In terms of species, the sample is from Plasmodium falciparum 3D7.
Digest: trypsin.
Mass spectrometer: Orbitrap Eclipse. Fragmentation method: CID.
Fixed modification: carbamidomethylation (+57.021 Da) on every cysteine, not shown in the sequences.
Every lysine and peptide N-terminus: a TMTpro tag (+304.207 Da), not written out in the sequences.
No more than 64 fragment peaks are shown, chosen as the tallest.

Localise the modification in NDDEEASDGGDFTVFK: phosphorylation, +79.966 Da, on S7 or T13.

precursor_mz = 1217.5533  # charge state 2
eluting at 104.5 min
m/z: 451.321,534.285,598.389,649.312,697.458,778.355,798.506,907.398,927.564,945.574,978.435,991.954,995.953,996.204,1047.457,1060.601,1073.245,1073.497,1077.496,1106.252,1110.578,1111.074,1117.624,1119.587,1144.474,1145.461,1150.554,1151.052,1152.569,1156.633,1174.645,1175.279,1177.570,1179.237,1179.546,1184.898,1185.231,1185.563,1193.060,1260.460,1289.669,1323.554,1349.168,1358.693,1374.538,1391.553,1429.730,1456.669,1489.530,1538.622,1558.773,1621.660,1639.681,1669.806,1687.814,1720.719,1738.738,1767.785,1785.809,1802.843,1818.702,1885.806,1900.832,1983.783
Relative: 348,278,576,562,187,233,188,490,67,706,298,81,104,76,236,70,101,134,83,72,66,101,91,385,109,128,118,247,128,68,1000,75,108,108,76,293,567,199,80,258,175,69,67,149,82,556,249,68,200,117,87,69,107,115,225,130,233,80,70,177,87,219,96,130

It is S7, and not T13, that fits y5 at 945.574, y8 at 1174.645 and b8 at 1260.460. The modification is located at S7, i.e. NDDEEAS(ph)DGGDFTVFK.

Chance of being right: 99%
Identified fragments:
451.321 y1
598.389 y2
697.458 y3
798.506 y4
945.574 y5
1060.601 y6
1117.624 y7
1174.645 y8
1289.669 y9
1456.669 y10
1900.832 y14
534.285 b2
649.312 b3
778.355 b4
907.398 b5
978.435 b6
1260.460 b8
1489.530 b11
1983.783 b15
927.564 y5-H2O
1156.633 y8-H2O
1358.693 y10-H3PO4
1429.730 y11-H3PO4
1558.773 y12-H3PO4
1687.814 y13-H3PO4
1767.785 y13-H2O
1802.843 y14-H3PO4
1047.457 b7-H3PO4
1391.553 b11-H3PO4
1538.622 b12-H3PO4
1639.681 b13-H3PO4
1738.738 b14-H3PO4
1818.702 b14-H2O
1885.806 b15-H3PO4